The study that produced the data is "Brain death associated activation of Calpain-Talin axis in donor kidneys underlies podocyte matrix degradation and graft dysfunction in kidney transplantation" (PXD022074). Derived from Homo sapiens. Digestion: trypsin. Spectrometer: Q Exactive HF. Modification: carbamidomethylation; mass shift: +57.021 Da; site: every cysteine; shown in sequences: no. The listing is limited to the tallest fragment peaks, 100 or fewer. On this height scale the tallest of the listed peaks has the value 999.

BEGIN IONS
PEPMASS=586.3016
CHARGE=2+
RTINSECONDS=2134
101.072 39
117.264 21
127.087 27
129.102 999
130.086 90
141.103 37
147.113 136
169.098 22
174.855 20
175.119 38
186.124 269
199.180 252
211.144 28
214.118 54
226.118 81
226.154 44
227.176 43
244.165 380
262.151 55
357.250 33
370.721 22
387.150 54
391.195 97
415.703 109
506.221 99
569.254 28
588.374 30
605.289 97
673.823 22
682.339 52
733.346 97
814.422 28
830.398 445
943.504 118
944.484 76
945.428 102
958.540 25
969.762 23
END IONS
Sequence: LIDPQVDESR
Posterior probability: 99%
Close rivals: none close
Modified residues: none
Molecular formula: C49H82N14O19
Precursor error: +0.5 ppm
Explained intensity: 36%
Backbone bonds with an ion: 8 of 9
From protein: E3 ubiquitin-protein ligase RNF213 (RNF213, Q63HN8)
Protein's organism: Homo sapiens
Measured neutral mass: 1170.589 Da
Order not fixed by the main ion series: none
What each peak is: y7 (830.398) | a2 (199.180) | y7^2 (415.703) | y8 (945.428) | y4 (506.221) | y3 (391.195) | y6 (733.346) | y5 (605.289) | y2 (262.151) | b2 (227.176) | imm Q (101.072) | y1 (175.119) | int(PQVDE) (569.254)